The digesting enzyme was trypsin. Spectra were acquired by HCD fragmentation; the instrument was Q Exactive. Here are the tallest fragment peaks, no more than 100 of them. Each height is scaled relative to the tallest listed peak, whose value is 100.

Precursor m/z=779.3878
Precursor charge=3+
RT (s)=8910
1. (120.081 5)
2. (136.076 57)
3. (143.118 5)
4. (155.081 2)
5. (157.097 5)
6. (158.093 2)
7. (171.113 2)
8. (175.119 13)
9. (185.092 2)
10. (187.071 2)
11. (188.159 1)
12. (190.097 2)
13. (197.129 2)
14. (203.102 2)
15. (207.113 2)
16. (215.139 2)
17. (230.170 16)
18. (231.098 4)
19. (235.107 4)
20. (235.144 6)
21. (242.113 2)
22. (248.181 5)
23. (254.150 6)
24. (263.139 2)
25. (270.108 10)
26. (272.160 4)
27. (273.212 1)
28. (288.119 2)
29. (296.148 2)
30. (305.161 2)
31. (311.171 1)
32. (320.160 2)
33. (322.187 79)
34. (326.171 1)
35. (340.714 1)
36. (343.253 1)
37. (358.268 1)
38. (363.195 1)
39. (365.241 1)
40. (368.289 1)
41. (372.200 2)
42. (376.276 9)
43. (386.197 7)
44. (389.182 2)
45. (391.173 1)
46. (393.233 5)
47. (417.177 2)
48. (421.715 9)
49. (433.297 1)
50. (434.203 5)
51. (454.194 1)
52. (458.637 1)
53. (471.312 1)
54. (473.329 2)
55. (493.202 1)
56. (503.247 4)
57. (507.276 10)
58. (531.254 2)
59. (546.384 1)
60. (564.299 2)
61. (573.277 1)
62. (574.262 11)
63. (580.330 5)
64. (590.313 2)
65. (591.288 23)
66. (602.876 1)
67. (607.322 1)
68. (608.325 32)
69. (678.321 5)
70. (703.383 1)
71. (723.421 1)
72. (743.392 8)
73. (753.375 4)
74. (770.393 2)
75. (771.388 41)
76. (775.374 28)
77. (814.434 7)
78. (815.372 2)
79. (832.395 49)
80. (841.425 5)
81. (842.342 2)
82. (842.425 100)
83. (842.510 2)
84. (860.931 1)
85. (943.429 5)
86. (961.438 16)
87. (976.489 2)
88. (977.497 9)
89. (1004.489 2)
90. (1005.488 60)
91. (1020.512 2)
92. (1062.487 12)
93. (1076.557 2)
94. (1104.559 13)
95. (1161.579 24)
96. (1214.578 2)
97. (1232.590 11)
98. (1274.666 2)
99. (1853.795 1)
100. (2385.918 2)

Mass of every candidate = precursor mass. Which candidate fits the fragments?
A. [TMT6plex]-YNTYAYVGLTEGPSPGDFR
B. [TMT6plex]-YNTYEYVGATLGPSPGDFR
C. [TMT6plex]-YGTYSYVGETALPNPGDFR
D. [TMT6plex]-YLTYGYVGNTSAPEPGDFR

Result: A, [TMT6plex]-YNTYAYVGLTEGPSPGDFR. Count of matched b and y ions: 19 for A, 11 for B, 5 for C and 5 for D.

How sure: almost certain
Peak labels:
842.425	b5
322.187	y2
1005.488	b6
136.076	immonium Y
832.395	y8
771.388	b4
608.325	b3
775.374	y7
1161.579	b8
591.288	y5
961.438	y9
230.170	intact tag
175.119	y1
1104.559	b7
1062.487	y10
1232.590	y12
574.262	y5-NH3
270.108	internal PGD
507.276	b2
977.497	a6
743.392	a4
814.434	a5
254.150	internal GLT-H2O
235.144	internal YV-CO
393.233	b1
143.118	internal GL-CO
580.330	a3
157.097	internal VG
943.429	y9-H2O
120.081	immonium F
678.321	y6
272.160	internal GLT
753.375	b4-H2O
231.098	internal TE
235.107	internal YA
288.119	internal TEG
197.129	internal LT-H2O
185.092	internal PS
242.113	internal GPS
215.139	internal LT
305.161	y2-NH3
187.071	internal EG
263.139	internal YV
296.148	y5^2+
417.177	internal PGDF
590.313	b3-H2O
1214.578	y12-H2O
158.093	y1-NH3
320.160	internal YVG
203.102	internal TE-CO
1274.666	b9
815.372	y8-NH3
1076.557	a7
171.113	internal GL
155.081	internal GP
207.113	internal YA-CO
454.194	internal PSPGD
365.241	a1
573.277	y5-H2O